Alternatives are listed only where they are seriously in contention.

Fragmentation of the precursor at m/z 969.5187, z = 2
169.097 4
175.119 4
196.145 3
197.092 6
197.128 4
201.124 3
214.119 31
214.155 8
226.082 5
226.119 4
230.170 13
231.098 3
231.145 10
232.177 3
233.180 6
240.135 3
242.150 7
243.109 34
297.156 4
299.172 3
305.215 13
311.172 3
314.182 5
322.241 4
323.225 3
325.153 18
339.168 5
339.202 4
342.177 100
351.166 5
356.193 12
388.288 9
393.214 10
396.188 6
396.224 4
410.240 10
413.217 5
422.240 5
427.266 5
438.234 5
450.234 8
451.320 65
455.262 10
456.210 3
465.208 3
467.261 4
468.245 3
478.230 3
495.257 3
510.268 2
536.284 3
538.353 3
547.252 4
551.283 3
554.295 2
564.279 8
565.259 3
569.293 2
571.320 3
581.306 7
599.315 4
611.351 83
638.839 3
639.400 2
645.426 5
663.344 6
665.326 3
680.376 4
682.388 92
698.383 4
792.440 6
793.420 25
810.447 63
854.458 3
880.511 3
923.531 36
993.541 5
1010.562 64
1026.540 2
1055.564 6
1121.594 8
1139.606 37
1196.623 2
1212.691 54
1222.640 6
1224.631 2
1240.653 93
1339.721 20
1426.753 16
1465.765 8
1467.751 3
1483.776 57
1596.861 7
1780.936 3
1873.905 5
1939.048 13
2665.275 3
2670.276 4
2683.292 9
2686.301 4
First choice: VNQIGSVTESIQAC(+57.02)K(+304.21), probability 95%
PTMs: carbamidomethylation on C14 and a TMTpro tag on K15
Chemical formula: C75[13C]7H141N21[15N]2O28S
Theoretical neutral mass: 1937.0213 Da
Precursor error: +0.8 ppm
Cleavages seen: 13 of 14
Residues whose order the peaks leave open: V1-N2
Fragment assignments:
m/z 342.177: b(3)
m/z 1240.653: y(8)
m/z 682.388: y(3)
m/z 611.351: y(2)
m/z 451.320: y(1)
m/z 1010.562: y(6)
m/z 810.447: y(4)
m/z 1483.776: y(11)
m/z 1139.606: y(7)
m/z 923.531: y(5)
m/z 243.109: int(NQ)
m/z 214.119: b(2)
m/z 793.420: y(4)-NH3
m/z 1339.721: y(9)
m/z 325.153: b(3)-NH3
m/z 1426.753: y(10)
m/z 305.215: intact tag
m/z 356.193: int(NQI)
m/z 455.262: b(4)
m/z 214.155: int(QI-CO)
m/z 1465.765: y(11)-H2O
m/z 1121.594: y(7)-H2O
m/z 581.306: b(6)-H2O
m/z 1596.861: y(12)
m/z 242.150: int(QI)
m/z 197.092: b(2)-NH3
m/z 1222.640: y(8)-H2O
m/z 792.440: y(4)-H2O
m/z 413.217: int(NQIG)
m/z 427.266: a(4)
m/z 314.182: a(3)
m/z 438.234: b(4)-NH3
m/z 993.541: y(6)-NH3
m/z 680.376: b(7)-H2O
m/z 599.315: b(6)
m/z 698.383: b(7)
m/z 495.257: b(5)-NH3
m/z 299.172: int(QIG)
m/z 201.124: int(VT)
m/z 571.320: a(6)
m/z 231.098: int(TE)

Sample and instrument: Origin (species): Python bivittatus. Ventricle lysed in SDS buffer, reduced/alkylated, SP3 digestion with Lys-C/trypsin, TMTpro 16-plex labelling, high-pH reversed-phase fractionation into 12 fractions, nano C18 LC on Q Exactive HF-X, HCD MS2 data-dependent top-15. The sample: material: heart ventricle tissue; mixed: pooled feeding timepoints (TMT multiplex). The proteins were cleaved with trypsin. The peptides were measured on Q Exactive HF-X. Fragment peaks have been charge-reduced to 1+ wherever their charge could be determined.